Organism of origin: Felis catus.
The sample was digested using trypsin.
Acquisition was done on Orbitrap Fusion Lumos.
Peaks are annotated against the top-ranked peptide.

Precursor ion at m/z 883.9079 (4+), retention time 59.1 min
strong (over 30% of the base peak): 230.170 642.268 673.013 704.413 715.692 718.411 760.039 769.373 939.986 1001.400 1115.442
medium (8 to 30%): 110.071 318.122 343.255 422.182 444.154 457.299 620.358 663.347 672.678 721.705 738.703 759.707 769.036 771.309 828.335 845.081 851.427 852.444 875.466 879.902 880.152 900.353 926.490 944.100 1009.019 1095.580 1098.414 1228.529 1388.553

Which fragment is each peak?
422.182 is y3; 642.268 is y5; 771.309 is y6; 900.353 is y7; 1001.400 is y8; 1115.442 is y9; 1228.529 is y10; 1388.553 is y11; 343.255 is b1; 457.299 is b2; 620.358 is b3; 851.427 is b5; 718.411 is b8^2+; 875.466 is b11^2+; 939.986 is b12^2+; 672.678 is b13^3+; 715.692 is b14^3+; 769.036 is b15^3+; 318.122 is y2-NH3; 1098.414 is y9-NH3; 444.154 is PGC(cam)E internal; 110.071 is imm. H; 230.170 is whole tag; 673.013 is b13^3+ 13C; 769.373 is b15^3+ 13C

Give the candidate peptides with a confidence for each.
#1 (tmt)-INYC(cam)ALNK(tmt)PGC(cam)EHEC(cam)INTEEGYSC(cam)R (confidence 0.99)

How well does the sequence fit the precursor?
With a calculated m/z of 883.9084, the error comes to -0.6 ppm.

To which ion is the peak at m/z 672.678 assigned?
m/z 672.678: b13^3+, the first 13 residues (INYCALNKPGCEH), charge 3+.

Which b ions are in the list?
b1, b2, b3, b5, b8, b11, b12, b13, b14 and b15.